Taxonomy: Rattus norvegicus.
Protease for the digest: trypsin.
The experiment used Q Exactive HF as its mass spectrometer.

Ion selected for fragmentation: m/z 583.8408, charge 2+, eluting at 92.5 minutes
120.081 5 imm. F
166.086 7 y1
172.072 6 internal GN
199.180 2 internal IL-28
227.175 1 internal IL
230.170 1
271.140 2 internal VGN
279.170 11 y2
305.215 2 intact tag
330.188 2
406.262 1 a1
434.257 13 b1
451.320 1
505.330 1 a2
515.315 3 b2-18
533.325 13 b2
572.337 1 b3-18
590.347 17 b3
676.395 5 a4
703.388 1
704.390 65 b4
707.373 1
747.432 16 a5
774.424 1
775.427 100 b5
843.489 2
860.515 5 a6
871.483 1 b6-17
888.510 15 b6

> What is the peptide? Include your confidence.
[TMTpro]-EVGNAILF
Confidence in the match: 99%

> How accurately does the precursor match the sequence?
Theoretical m/z 583.8407; mass error +0.2 ppm.

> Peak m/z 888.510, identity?
The ion at m/z 888.510 is b6, corresponding to the first 6 residues (EVGNAI), charge 1+.

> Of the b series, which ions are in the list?
b1, b2, b3, b4, b5 and b6.